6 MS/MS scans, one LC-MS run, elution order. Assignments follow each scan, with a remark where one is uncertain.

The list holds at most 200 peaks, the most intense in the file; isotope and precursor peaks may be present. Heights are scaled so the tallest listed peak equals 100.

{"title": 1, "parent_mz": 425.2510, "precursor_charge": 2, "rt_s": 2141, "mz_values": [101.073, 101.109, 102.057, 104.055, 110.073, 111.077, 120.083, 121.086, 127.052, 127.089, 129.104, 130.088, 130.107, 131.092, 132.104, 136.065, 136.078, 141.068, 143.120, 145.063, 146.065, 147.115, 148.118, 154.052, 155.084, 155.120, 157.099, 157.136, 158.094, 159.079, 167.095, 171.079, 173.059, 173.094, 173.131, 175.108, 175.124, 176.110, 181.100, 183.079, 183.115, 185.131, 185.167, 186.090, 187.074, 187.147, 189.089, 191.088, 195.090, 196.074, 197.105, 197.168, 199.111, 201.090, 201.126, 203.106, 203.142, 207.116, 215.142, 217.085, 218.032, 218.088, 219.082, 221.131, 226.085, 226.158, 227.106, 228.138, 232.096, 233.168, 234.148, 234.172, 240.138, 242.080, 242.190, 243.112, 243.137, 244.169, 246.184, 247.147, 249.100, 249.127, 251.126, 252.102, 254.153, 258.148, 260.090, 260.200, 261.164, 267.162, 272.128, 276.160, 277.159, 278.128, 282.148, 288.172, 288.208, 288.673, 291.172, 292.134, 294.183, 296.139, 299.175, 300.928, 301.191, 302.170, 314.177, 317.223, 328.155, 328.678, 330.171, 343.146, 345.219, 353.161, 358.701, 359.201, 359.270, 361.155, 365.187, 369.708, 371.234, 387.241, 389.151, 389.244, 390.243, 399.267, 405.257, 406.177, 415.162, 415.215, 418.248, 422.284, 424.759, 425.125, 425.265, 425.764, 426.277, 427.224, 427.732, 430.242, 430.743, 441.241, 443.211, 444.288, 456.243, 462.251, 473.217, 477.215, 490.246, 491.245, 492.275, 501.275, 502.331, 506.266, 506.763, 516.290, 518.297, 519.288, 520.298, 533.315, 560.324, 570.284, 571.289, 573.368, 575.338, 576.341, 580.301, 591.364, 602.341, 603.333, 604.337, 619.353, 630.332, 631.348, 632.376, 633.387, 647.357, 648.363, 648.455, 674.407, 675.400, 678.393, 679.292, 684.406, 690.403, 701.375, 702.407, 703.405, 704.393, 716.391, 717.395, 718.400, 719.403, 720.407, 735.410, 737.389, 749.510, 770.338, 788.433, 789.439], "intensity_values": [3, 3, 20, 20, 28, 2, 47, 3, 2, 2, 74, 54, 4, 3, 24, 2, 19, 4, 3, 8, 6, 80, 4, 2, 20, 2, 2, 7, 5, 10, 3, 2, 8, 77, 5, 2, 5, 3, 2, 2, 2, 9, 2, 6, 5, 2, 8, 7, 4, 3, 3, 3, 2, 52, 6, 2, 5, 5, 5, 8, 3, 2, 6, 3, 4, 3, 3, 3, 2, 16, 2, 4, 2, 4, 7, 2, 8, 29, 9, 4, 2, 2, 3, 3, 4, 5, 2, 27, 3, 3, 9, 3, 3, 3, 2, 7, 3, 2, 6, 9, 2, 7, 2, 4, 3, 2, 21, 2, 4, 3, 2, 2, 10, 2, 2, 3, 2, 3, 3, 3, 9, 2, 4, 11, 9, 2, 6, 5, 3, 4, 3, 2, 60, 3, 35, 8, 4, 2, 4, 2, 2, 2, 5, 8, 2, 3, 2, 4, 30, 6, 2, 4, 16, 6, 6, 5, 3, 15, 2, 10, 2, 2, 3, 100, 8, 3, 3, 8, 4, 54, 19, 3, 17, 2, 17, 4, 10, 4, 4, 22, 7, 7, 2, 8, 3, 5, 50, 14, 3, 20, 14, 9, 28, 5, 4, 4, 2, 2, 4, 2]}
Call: no peptide assigned

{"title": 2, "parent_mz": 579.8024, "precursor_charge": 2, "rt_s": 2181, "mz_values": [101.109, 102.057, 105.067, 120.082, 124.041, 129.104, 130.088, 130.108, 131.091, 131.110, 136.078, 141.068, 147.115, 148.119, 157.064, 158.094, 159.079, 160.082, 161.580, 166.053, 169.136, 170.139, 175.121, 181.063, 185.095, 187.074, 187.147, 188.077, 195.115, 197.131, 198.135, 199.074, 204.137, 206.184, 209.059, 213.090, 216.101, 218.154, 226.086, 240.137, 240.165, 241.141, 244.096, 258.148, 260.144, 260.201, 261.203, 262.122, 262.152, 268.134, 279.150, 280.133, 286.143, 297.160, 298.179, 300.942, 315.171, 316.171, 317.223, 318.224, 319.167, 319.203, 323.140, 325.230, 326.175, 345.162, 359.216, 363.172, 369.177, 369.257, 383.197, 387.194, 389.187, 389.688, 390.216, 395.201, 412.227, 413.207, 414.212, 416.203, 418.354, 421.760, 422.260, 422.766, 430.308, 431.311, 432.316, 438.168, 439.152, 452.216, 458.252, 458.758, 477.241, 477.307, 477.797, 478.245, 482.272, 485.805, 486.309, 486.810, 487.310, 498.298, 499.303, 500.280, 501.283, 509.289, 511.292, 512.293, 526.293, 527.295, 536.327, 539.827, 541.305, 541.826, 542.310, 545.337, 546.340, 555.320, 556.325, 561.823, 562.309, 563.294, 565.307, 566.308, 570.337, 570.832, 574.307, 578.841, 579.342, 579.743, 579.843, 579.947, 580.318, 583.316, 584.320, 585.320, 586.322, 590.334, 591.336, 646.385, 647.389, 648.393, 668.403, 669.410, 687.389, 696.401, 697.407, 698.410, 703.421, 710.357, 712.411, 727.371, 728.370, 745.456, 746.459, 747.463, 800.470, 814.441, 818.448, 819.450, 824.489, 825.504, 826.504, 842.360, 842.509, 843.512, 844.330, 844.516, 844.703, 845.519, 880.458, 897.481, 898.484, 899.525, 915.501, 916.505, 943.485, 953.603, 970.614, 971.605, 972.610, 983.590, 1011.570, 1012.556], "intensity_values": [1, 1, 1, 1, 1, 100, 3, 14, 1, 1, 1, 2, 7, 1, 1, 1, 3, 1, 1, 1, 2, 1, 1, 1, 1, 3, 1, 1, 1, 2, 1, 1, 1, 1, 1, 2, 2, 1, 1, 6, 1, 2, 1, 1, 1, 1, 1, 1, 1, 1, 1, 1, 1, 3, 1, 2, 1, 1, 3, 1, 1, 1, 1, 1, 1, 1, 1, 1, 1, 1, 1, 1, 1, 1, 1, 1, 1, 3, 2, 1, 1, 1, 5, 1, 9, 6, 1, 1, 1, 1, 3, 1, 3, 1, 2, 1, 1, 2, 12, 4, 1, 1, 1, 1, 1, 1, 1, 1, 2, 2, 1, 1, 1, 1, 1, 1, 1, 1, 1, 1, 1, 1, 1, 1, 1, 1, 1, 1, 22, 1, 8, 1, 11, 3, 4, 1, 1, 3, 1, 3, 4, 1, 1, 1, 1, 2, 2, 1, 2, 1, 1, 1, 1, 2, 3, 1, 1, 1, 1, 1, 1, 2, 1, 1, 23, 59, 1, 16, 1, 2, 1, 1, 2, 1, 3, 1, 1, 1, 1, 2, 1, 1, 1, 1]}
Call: ENPDLLSQSR (65%) / ENPDILSQSR (25%)
Peak assignments for the leading candidate: a1 (102.057), y1-17 (158.094), y1 (175.121), a2 (216.101), b2-18 (226.086), b2 (244.096), y2 (262.152), b3-18 (323.140), y3 (390.216), b4-18 (438.168), b4-17 (439.152), y8^2 (458.252), y8^2 isotope (458.758), y5 (590.334), y5 isotope (591.336), y6 (703.421), y7 (818.448), y7 isotope (819.450), y8-18 (897.481), y8-17 (898.484), y8 (915.501), y8 isotope (916.505)
Likely interfering peptide: GEKPVTDLGIK [z=2] - y1 (147.115), b2 (187.074), y2 (260.201), b3 (315.171), y3 (317.223), b4 (412.227), y4 (430.308), b5 (511.292), y5 (545.337), y6 (646.385), b7 (727.371), y7 (745.456), y8 (842.509)

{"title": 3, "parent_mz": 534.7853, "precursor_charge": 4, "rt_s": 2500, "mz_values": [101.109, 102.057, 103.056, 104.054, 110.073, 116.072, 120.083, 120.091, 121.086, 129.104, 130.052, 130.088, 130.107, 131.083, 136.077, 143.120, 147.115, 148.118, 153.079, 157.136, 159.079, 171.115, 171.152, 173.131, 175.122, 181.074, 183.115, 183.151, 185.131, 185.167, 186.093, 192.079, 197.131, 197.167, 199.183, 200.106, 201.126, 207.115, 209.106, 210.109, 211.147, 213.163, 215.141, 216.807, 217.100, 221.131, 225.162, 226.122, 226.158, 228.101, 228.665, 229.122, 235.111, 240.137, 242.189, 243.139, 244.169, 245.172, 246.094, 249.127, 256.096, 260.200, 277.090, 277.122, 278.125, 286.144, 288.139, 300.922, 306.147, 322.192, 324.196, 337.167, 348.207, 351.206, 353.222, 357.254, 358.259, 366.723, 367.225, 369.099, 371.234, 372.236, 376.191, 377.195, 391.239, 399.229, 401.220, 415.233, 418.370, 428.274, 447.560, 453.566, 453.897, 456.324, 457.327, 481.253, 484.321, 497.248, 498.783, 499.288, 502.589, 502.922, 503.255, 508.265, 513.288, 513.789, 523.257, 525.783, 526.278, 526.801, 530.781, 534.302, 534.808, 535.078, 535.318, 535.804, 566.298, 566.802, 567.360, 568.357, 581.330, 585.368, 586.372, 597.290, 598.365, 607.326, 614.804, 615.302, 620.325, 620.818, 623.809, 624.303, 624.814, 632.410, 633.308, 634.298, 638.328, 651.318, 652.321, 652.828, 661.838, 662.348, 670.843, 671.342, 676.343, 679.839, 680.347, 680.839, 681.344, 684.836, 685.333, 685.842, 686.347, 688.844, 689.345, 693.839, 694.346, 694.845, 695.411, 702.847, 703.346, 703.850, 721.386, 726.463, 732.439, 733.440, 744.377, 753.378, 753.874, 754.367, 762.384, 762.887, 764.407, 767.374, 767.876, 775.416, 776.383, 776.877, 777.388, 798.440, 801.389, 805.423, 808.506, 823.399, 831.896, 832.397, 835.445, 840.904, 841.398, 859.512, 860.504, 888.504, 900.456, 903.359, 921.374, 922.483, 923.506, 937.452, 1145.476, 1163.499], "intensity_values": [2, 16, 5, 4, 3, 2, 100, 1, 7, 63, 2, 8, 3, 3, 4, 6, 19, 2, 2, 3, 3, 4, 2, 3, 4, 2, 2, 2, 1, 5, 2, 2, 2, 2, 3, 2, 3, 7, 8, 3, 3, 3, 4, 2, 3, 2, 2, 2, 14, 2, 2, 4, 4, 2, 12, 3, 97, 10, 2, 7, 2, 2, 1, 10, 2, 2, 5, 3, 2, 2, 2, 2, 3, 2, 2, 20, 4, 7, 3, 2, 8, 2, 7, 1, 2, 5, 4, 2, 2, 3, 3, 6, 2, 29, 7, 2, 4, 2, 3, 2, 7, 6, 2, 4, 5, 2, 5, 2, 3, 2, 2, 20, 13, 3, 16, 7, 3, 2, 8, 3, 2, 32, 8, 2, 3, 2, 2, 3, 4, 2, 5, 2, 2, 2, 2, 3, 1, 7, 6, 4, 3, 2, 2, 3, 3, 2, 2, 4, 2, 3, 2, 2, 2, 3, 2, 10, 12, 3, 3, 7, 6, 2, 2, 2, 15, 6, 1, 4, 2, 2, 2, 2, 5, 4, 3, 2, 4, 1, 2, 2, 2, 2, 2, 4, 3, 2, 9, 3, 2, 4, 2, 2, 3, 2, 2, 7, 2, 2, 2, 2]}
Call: LKEINKM(ox)EEDGTFEVLPK (99%)
Protein: Small ribosomal subunit protein uS2 (rpsB, A0AAW9K438)
Peak assignments: imm. K (101.109), imm. E (102.057), imm. M (104.054), imm. F (120.083), imm. F isotope (121.086), y1-18 (129.104), y1-17 (130.088), y1-18 isotope (130.107), int GT-28 (131.083), y1 (147.115), y1 isotope (148.118), int GT (159.079), int LP-28 (183.151), int VL-28 (185.167), int EV-28 (201.126), int LP (211.147), int VL (213.163), int EI-28 (215.141), int TF-28 (221.131), b2-17 (225.162), y2-18 (226.158), y4^2 (228.665), int EV (229.122), b2 (242.189), int EI (243.139), y2 (244.169), y2 isotope (245.172), int TF (249.127), int M(ox)E (277.090), int FE (277.122), int FE isotope (278.125), int GTF-18 (288.139), int GTF (306.147), b3-18 (353.222), y3 (357.254), y3 isotope (358.259), y6^2 (366.723), y6^2 isotope (367.225), b3 (371.234), b3 isotope (372.236), int FEV (376.191), int FEV isotope (377.195), y4 (456.324), y4 isotope (457.327), b4 (484.321), b9^2 (566.298), b9^2 isotope (566.802), y5-18 (567.360), y5 (585.368), y5 isotope (586.372), b5 (598.365), b10-18^2 (614.804), b10-17^2 (615.302), b10^2 (623.809), b12-18^2 (693.839), b12-18^2 isotope (694.346), b12-18^2 2nd isotope (694.845), b12^2 (702.847), b12^2 isotope (703.346), b12^2 2nd isotope (703.850), b6 (726.463), y6 (732.439), y6 isotope (733.440), b13-18^2 (767.374), b13-18^2 isotope (767.876), b13^2 (776.383), b14-18^2 (831.896), b14-18^2 isotope (832.397), b14^2 (840.904), b14^2 isotope (841.398)

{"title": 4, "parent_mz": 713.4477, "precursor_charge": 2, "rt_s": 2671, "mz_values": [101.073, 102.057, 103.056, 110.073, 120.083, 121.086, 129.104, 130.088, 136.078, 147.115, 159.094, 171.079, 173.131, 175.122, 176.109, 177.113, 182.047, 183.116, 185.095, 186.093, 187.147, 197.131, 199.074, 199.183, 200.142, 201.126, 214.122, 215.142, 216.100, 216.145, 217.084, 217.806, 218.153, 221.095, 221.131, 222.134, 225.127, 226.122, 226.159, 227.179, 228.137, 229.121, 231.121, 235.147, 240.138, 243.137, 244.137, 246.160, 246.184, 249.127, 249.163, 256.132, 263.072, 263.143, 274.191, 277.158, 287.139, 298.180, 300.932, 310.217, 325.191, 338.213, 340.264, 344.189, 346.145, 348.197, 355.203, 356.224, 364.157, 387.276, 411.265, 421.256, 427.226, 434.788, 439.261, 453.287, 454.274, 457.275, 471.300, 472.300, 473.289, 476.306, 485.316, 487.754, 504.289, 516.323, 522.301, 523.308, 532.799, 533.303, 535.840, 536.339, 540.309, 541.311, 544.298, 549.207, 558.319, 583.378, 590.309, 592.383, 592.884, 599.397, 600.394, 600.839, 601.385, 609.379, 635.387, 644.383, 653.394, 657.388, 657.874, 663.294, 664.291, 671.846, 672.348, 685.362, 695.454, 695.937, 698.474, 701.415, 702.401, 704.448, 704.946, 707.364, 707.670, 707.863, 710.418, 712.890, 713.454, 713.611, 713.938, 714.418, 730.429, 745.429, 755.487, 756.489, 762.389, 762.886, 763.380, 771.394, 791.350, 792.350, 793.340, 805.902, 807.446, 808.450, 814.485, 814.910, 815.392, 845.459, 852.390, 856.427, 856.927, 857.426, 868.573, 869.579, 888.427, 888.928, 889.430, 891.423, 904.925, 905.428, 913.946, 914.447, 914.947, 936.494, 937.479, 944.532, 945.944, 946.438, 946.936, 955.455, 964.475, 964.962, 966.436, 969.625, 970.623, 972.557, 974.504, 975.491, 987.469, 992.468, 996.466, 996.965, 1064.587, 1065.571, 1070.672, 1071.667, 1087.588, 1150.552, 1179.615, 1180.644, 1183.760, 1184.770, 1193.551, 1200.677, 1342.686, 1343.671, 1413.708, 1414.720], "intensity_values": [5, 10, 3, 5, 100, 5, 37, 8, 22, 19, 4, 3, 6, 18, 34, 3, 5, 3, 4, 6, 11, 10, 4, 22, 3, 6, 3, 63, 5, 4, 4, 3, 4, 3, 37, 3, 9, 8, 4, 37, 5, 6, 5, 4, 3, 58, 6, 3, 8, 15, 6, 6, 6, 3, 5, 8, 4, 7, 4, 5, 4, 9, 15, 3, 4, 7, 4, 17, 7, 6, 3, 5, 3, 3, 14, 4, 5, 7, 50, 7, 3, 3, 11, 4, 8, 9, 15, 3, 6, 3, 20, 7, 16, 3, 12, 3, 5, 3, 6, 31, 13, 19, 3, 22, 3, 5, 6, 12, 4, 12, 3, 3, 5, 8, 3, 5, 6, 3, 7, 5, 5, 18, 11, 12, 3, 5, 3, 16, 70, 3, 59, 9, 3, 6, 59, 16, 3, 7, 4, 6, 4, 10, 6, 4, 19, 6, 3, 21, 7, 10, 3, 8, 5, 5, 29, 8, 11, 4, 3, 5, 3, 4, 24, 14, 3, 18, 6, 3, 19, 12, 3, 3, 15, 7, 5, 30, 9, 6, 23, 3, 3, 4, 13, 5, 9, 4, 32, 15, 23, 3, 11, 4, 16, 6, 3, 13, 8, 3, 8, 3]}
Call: EILTTLGVKPQVK (99%)
Protein: DUF1700 domain-containing protein (RAK27_15335, A0AAW9JWM1)
Peak assignments: imm. Q (101.073), a1 (102.057), y1-18 (129.104), y1-17 (130.088), y1 (147.115), a2 (215.142), a2 isotope (216.145), b2-18 (225.127), b2 (243.137), y2 (246.184), int PQV (325.191), b3-18 (338.213), b3 (356.224), y8^2 (434.788), b4-18 (439.261), y4-18 (453.287), y4-17 (454.274), b4 (457.275), y4 (471.300), y4 isotope (472.300), y9-18^2 (476.306), y9^2 (485.316), y10^2 (535.840), y10^2 isotope (536.339), b5-18 (540.309), b5-18 isotope (541.311), b5 (558.319), y11-18^2 (583.378), y11^2 (592.383), y11^2 isotope (592.884), y5 (599.397), b6-18 (653.394), parent-18^2 (704.448), parent-18^2 isotope (704.946), b7-18 (710.418), y7 (755.487), y7 isotope (756.489), y8 (868.573), y8 isotope (869.579), y9 (969.625), y9 isotope (970.623), y10 (1070.672), y10 isotope (1071.667), y11 (1183.760), y11 isotope (1184.770)
Likely interfering peptide: ILIIEDEKNLAR [z=2] - y1 (175.122), b2 (227.179), y2 (246.160), b3 (340.264), y4 (473.289), y5 (601.385), y6 (730.429), y7 (845.459), y8 (974.504), y9 (1087.588), y10 (1200.677)

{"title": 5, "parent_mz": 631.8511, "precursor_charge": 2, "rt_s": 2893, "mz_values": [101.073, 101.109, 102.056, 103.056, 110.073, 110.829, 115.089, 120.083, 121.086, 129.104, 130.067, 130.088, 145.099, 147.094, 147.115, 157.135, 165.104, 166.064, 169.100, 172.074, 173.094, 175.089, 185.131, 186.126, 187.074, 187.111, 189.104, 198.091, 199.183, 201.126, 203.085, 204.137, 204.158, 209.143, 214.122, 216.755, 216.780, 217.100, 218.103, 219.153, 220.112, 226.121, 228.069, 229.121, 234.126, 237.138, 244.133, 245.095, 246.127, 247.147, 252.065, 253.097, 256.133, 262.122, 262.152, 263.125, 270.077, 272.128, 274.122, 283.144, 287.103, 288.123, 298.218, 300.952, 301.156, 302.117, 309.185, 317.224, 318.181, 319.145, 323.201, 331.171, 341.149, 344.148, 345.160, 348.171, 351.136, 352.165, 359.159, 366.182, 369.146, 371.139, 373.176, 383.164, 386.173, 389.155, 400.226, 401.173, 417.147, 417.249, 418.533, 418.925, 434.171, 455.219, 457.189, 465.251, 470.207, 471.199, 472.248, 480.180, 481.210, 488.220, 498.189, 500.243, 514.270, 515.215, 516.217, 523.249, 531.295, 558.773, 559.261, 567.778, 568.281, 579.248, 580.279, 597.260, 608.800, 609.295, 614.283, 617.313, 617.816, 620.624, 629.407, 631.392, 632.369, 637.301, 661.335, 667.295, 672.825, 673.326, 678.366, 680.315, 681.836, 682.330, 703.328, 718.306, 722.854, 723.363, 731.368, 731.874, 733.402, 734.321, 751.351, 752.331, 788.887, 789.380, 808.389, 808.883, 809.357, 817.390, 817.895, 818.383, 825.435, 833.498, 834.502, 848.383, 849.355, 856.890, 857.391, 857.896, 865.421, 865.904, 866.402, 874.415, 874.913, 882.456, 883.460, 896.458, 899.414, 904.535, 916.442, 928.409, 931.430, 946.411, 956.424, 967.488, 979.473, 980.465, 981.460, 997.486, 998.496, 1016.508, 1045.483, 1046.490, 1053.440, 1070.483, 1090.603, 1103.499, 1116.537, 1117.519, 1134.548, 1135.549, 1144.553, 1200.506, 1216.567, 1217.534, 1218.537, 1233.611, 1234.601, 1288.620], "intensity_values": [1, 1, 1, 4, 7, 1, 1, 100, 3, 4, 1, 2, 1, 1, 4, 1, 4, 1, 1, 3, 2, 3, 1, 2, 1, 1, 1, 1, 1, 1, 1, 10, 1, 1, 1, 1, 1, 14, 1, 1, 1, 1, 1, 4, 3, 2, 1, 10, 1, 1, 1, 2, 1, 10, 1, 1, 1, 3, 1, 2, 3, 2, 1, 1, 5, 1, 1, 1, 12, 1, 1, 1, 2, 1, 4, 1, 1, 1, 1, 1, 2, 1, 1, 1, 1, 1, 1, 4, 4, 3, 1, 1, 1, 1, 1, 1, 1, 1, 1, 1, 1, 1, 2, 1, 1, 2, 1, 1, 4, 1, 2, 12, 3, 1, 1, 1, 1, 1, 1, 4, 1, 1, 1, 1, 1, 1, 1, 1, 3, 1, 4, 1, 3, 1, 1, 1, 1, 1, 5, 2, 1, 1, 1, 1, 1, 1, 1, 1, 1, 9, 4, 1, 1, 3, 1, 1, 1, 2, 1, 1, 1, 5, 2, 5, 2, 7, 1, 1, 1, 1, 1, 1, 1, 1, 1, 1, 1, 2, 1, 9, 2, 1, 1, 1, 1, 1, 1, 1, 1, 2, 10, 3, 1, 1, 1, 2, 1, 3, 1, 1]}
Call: TADAAGFGGVVLGK (90%)
Protein: RNA methyltransferase (RAK27_06995, A0AAW9JPL6)
Peak assignments: imm. K (101.109), imm. F (120.083), imm. F isotope (121.086), y1-18 (129.104), y1-17 (130.088), a2 (145.099), y1 (147.115), b2 (173.094), y2-18 (186.126), y2-17 (187.111), y2 (204.137), int GGV (214.122), int GFG (262.122), int GFG isotope (263.125), b3 (288.123), y3 (317.224), int GFGG (319.145), b4-18 (341.149), b4 (359.159), y9^2 (417.249), y7 (629.407), y9 (833.498), y9 isotope (834.502), y10 (904.535), y12 (1090.603)

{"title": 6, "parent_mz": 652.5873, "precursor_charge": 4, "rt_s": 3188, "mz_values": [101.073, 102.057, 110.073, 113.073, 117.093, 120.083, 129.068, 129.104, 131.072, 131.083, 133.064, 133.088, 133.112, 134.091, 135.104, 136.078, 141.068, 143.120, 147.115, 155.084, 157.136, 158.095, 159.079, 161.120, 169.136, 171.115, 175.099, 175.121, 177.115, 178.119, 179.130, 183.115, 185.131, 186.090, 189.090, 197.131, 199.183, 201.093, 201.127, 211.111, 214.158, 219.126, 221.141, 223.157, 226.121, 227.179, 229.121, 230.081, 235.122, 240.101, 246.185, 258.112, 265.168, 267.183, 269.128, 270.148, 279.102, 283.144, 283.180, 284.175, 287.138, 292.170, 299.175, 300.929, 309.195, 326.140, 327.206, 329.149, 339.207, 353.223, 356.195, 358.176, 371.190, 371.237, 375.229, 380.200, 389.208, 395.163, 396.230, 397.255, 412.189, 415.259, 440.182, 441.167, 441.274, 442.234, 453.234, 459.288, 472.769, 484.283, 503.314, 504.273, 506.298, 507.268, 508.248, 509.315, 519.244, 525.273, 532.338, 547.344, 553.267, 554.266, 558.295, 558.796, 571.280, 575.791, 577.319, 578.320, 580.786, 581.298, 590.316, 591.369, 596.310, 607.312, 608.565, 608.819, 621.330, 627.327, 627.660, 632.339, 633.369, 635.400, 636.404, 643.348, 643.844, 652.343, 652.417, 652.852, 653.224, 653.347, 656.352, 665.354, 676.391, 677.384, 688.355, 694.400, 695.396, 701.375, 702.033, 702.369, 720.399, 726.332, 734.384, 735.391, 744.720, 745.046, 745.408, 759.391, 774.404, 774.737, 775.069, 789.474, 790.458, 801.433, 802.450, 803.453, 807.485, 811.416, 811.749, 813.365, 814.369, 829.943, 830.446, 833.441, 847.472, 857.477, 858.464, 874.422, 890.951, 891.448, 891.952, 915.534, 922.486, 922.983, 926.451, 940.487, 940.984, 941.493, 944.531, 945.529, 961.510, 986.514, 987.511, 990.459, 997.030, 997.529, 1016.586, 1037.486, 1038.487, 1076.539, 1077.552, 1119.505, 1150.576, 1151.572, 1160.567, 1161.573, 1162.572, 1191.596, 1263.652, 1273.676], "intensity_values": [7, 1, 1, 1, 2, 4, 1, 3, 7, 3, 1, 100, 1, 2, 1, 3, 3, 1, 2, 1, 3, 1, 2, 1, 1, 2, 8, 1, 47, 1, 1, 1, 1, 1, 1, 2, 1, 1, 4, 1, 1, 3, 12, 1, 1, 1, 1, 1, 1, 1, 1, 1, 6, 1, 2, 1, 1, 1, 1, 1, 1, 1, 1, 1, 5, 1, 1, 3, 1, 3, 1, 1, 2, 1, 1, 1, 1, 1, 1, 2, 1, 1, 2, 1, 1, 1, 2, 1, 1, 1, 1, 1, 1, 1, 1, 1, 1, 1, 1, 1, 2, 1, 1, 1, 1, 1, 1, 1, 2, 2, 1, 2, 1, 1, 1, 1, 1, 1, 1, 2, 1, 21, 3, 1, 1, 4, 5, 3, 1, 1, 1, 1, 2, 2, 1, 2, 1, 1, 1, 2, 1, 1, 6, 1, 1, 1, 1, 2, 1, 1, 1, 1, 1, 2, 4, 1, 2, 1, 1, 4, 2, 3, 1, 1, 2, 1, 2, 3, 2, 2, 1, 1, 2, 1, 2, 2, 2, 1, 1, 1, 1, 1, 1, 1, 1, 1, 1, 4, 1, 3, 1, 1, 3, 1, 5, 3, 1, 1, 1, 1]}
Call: GTQAEQIVDTYKIPHISTGDMFR (90%)
Peak assignments: imm. Q (101.073), imm. E (102.057), imm. H (110.073), imm. F (120.083), a2 (131.083), imm. Y (136.078), b2-18 (141.068), y1-17 (158.095), b2 (159.079), y1 (175.121), b3-18 (269.128), b3 (287.138), b4 (358.176), y3 (453.234), y10^2 (580.786), y16^3 (627.327), y16^3 isotope (627.660), y12^2 (701.375), y6 (726.332), y20^3 (774.404), y20^3 isotope (774.737), y20^3 2nd isotope (775.069), y7 (813.365), y7 isotope (814.369), y14^2 (833.441), y15^2 (890.951), y15^2 isotope (891.448), y15^2 2nd isotope (891.952), y8 (926.451), y16^2 (940.487), y16^2 isotope (940.984), y16^2 2nd isotope (941.493), y17^2 (997.030), y17^2 isotope (997.529), y10 (1160.567), y10 isotope (1161.573), y10 2nd isotope (1162.572)
Likely interfering peptide: LGEGPQIIIYDASM(ox)VAHK [z=3] - y1 (147.115), b2 (171.115), y2 (284.175), y6 (688.355), y7 (759.391), y8 (874.422), y9 (1037.486), y10 (1150.576), y11 (1263.652)

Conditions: Sample conditions: material: bacterial cells; medium: meat simulation medium; time: exponential growth phase. Enzyme: trypsin. MS2 spectra: HCD, acquired on Q Exactive HF-X.